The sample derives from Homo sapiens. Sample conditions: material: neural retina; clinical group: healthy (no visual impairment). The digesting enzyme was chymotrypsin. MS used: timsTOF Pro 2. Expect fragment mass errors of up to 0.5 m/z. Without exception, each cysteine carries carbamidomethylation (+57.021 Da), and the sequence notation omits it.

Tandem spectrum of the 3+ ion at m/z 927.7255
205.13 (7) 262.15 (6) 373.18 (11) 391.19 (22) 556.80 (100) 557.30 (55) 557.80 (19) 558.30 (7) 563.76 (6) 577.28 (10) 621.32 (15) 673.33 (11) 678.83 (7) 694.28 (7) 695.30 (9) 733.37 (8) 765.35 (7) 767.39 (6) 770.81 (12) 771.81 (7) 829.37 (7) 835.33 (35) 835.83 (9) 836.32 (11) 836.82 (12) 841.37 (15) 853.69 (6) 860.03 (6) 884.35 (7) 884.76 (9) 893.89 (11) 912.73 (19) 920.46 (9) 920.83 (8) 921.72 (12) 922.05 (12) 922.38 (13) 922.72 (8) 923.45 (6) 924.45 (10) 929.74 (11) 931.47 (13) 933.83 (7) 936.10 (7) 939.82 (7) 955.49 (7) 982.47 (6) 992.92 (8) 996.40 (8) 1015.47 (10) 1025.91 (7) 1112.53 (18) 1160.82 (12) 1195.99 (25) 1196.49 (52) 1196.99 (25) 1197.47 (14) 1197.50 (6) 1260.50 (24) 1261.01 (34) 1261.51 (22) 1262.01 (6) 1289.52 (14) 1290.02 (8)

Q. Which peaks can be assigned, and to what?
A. y1+ +W (205.13) | y2+ +G (262.15) | y3+ +E (391.19) | y5+ +SV (577.28) | y6+ +R (733.37) | y9+ +GPQ (1015.47) | y10+ +P (1112.53) | y10++ (556.80) | y11++ +E (621.32) | y12++ +D (678.83) | b5+ (695.30) | b8+ +DSV (996.40) | b13++ (770.81) | b14++ +E (835.33) | b16++ +PG (912.73) | b21++ (1196.49) | b22++ +E (1261.01) | b23++ +G (1289.52) | y3-H2O+ (373.18) | y17-H2O++ (933.83) | precursor-H2O+++ (922.05)

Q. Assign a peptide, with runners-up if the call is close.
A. MREDYDSVEQDGDEPGPQRSVEGW
P(correct): 99%
Alternatives: none found